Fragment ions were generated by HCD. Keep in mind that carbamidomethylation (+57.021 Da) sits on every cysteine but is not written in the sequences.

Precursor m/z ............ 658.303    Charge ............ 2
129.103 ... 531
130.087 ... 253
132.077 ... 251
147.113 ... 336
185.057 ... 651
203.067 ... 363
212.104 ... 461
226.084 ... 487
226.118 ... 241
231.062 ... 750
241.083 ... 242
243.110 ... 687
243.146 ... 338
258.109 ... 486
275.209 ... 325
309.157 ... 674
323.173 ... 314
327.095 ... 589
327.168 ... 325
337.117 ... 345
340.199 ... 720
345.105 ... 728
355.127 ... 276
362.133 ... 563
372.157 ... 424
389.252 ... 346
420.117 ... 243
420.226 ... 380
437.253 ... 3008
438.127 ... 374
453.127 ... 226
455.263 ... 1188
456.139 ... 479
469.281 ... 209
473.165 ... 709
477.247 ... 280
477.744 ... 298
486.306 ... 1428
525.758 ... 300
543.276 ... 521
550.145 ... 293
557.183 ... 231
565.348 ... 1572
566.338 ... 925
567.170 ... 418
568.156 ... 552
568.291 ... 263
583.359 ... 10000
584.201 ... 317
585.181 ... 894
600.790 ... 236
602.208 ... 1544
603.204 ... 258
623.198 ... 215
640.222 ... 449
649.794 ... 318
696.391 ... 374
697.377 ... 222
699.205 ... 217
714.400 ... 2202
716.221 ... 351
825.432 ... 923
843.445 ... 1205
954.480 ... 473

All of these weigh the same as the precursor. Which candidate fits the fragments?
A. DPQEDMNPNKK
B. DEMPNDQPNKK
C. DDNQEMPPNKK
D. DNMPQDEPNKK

C, which is DDNQEMPPNKK.

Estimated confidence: secure
Explained peaks: 147.11 = y1; 275.21 = y2; 389.25 = y3; 486.31 = y4; 583.36 = y5; 714.40 = y6; 843.45 = y7; 543.28 = y9++; 600.79 = y10++; 231.06 = b2; 345.11 = b3; 473.17 = b4; 602.21 = b5; 129.10 = y1-H2O; 130.09 = y1-NH3; 469.28 = y4-NH3; 566.34 = y5-NH3; 697.38 = y6-NH3; 825.43 = y7-H2O; 954.48 = y8-NH3; 477.25 = y8-H2O++; 477.74 = y8-NH3++; 327.10 = b3-H2O; 456.14 = b4-NH3; 584.20 = b5-H2O; 585.18 = b5-NH3; 716.22 = b6-NH3; 203.07 = a2; 649.79 = p-NH3++; 212.10 = int(PN); 243.11 = int(NQ); 243.15 = int(NK); 258.11 = int(QE); 309.16 = int(PPN); 340.20 = int(PNK); 437.25 = int(PPNK)